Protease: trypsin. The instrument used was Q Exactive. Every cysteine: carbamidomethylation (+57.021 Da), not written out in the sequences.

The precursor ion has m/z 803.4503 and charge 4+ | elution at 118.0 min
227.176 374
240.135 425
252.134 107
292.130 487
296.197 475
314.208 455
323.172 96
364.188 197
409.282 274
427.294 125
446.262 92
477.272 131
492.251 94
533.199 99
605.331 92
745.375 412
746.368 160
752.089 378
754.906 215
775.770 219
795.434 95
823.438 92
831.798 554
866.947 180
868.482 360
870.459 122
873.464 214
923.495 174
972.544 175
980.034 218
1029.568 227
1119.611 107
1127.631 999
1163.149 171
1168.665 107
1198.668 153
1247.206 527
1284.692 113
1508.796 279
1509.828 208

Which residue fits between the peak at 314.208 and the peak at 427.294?
Gap 113.086: leucine or isoleucine (L/I), residue mass 113.084.

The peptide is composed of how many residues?
It contains 30 residues.

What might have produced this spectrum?
IISLYQPAAPVVLISHPENPVVKPSDLEGK [99%]

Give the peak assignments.
b2+ = 227.18, int. PAA = 240.14, int. YQ = 292.13, b3-H2O+ = 296.20, b3+ = 314.21, y7-H2O++ = 364.19, b4-H2O+ = 409.28, b4+ = 427.29, y4+ = 446.26, int. ISLY = 477.27, int. SLYQ = 492.25, y7+ = 745.38, y21+++ = 752.09, y14++ = 754.91, y22+++ = 775.77, y15++ = 823.44, y24+++ = 831.80, y16++ = 866.95, y8+ = 873.46, y17++ = 923.50, y9+ = 972.54, y18++ = 980.03, y19++ = 1029.57, y21++ = 1127.63, y22++ = 1163.15, y11+ = 1168.67, y23++ = 1198.67, y24++ = 1247.21, y14+ = 1508.80

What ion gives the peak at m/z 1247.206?
You are looking at y24++ at m/z 1247.206, which corresponds to the last 24 residues (PAAPVVLISHPENPVVKPSDLEGK), charge 2+.

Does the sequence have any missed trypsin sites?
No missed cleavages.

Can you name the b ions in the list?
b2, b3 and b4.